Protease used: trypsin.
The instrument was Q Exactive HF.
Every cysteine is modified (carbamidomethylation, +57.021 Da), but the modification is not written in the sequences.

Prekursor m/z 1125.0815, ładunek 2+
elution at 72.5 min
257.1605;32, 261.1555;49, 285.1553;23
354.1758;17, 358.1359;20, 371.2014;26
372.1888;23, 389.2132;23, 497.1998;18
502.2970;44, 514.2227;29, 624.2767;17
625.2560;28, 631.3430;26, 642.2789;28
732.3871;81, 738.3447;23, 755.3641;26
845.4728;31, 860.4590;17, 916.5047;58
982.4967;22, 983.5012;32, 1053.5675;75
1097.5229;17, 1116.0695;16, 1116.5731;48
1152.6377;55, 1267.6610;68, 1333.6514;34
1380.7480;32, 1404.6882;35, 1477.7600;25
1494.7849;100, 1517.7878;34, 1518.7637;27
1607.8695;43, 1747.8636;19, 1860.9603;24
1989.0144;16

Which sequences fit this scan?
AGGVNDQINLDVHAITELQNK 99%

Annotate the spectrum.
a4 at 257.1605, y2 at 261.1555, b4 at 285.1553, NDQ internal at 358.1359, y3-H2O at 371.2014, y3-NH3 at 372.1888, y3 at 389.2132, b6-NH3 at 497.1998, y4 at 502.2970, b6 at 514.2227, b7-H2O at 624.2767, b7-NH3 at 625.2560, y5 at 631.3430, b7 at 642.2789, y6 at 732.3871, b8-NH3 at 738.3447, b8 at 755.3641, y7 at 845.4728, y8 at 916.5047, b10 at 982.4967, y9 at 1053.5675, b11 at 1097.5229, parent-H2O++ at 1116.0695, parent-NH3++ at 1116.5731, y10 at 1152.6377, y11 at 1267.6610, b13 at 1333.6514, y12 at 1380.7480, b14 at 1404.6882, y13-NH3 at 1477.7600, y13 at 1494.7849, b15 at 1517.7878, y14 at 1607.8695, b17 at 1747.8636, b18 at 1860.9603, b19 at 1989.0144

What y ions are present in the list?
y2, y3, y4, y5, y6, y7, y8, y9, y10, y11, y12, y13 and y14.

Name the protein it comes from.
Alanine--tRNA ligase (A0A7M7QGL2), residues 455 to 475.

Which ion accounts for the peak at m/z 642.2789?
The peak at m/z 642.2789 is the ion b7, which here means the first 7 residues (AGGVNDQ), charge 1+.